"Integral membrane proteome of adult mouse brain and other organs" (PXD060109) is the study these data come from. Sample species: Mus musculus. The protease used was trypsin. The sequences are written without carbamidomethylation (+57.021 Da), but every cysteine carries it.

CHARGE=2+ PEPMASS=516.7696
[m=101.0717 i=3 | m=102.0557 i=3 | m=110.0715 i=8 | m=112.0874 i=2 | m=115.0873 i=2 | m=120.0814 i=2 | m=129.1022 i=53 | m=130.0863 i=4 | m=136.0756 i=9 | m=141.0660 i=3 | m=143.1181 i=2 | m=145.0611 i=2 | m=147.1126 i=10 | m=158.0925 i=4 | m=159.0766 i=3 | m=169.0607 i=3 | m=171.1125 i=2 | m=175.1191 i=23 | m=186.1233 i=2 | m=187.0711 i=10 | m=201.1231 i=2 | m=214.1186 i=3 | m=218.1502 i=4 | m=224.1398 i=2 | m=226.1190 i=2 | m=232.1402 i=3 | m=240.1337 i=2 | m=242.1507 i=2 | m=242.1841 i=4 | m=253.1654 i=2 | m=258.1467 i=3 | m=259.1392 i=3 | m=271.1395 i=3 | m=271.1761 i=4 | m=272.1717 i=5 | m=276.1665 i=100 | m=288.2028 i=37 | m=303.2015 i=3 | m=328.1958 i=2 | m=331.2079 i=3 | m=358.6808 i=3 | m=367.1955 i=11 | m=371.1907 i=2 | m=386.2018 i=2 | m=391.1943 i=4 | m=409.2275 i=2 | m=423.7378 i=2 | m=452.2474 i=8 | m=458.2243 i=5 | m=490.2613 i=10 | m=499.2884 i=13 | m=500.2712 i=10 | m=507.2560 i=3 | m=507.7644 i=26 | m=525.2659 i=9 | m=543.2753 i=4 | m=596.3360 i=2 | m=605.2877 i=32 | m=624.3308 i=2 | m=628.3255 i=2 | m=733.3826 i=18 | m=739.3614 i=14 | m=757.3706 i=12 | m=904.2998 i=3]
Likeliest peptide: EGLKDVDTR
Probability correct: 0.99
Formula: C42H73N13O17
Calculated monoisotopic mass: 1031.5247 Da
Intensity explained: 59%
Backbone bonds with an ion: 8 of 8
From protein: Iron-sulfur clusters transporter ABCB7, mitochondrial (Abcb7, Q61102)
Location: 110-118
Species: Mus musculus
Measured neutral mass: 1031.525 Da
Stretches of unproven order: none
Identified fragments: [(276.1665, "y2"), (605.2877, "y5"), (507.7644, "precursor-18(2+)"), (175.1191, "y1"), (733.3826, "y6"), (739.3614, "b7-18"), (757.3706, "b7"), (367.1955, "y6(2+)"), (490.2613, "y4"), (187.0711, "b2"), (525.2659, "b5-18"), (452.2474, "y8(2+)"), (458.2243, "int(KDVD)"), (158.0925, "y1-17"), (391.1943, "y3"), (242.1841, "int(LK)"), (543.2753, "b5"), (259.1392, "y2-17"), (169.0607, "b2-18"), (102.0557, "a1"), (159.0766, "a2"), (358.6808, "y6-17(2+)"), (624.3308, "b6-18"), (143.1181, "int(GL-28)"), (112.0874, "imm R-17"), (423.7378, "y7(2+)"), (171.1125, "int(GL)")]